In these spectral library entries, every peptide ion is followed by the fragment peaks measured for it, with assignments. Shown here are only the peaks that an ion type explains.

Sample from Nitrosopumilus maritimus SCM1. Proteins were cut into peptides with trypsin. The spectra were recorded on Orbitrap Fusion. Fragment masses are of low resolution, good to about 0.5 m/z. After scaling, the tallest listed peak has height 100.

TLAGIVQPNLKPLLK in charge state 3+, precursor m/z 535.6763
#1 m/z:187.12 RelativeIntensity:100 assignment:a2
#2 m/z:922.67 RelativeIntensity:62 assignment:y8
#3 m/z:215.13 RelativeIntensity:31 assignment:b2
#4 m/z:695.94 RelativeIntensity:23 assignment:y13++
#5 m/z:470.35 RelativeIntensity:20 assignment:y4
#6 m/z:242.12 RelativeIntensity:15 assignment:y2-H2O
#7 m/z:461.87 RelativeIntensity:10 assignment:y8++
#8 m/z:325.18 RelativeIntensity:9 assignment:b4-H2O
#9 m/z:1050.67 RelativeIntensity:9 assignment:y9
#10 m/z:660.41 RelativeIntensity:8 assignment:y12++
#11 m/z:575.39 RelativeIntensity:6 assignment:y10++
#12 m/z:147.12 RelativeIntensity:6 assignment:y1
#13 m/z:1051.75 RelativeIntensity:5 assignment:y9 isotope
#14 m/z:129.09 RelativeIntensity:5 assignment:y1-H2O
#15 m/z:471.36 RelativeIntensity:5 assignment:y4 isotope
#16 m/z:525.82 RelativeIntensity:4 assignment:y9++
#17 m/z:598.47 RelativeIntensity:4 assignment:y5
#18 m/z:452.36 RelativeIntensity:4 assignment:y4-H2O
#19 m/z:286.20 RelativeIntensity:3 assignment:b3
#20 m/z:260.16 RelativeIntensity:3 assignment:y2
#21 m/z:1149.71 RelativeIntensity:3 assignment:y10
#22 m/z:197.10 RelativeIntensity:3 assignment:b2-H2O
#23 m/z:711.54 RelativeIntensity:2 assignment:y6
Confidence: secure

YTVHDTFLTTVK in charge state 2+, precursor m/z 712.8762
#1 m/z:924.57 RelativeIntensity:100 assignment:y8
#2 m/z:531.25 RelativeIntensity:92 assignment:y9++
#3 m/z:129.05 RelativeIntensity:73 assignment:y1-H2O
#4 m/z:1061.66 RelativeIntensity:72 assignment:y9
#5 m/z:147.03 RelativeIntensity:67 assignment:y1
#6 m/z:580.87 RelativeIntensity:65 assignment:y10++
#7 m/z:501.27 RelativeIntensity:62 assignment:b4
#8 m/z:703.87 RelativeIntensity:53 assignment:parent-H2O++
#9 m/z:247.07 RelativeIntensity:49 assignment:b2-H2O
#10 m/z:237.10 RelativeIntensity:44 assignment:a2
#11 m/z:1062.56 RelativeIntensity:42 assignment:y9 isotope
#12 m/z:265.16 RelativeIntensity:39 assignment:b2
#13 m/z:925.51 RelativeIntensity:39 assignment:y8 isotope
#14 m/z:864.54 RelativeIntensity:39 assignment:b7
#15 m/z:246.17 RelativeIntensity:37 assignment:y2
#16 m/z:1161.69 RelativeIntensity:34 assignment:b10-H2O
#17 m/z:473.44 RelativeIntensity:33 assignment:a4
#18 m/z:809.49 RelativeIntensity:30 assignment:y7
#19 m/z:616.34 RelativeIntensity:26 assignment:b5
Confidence: secure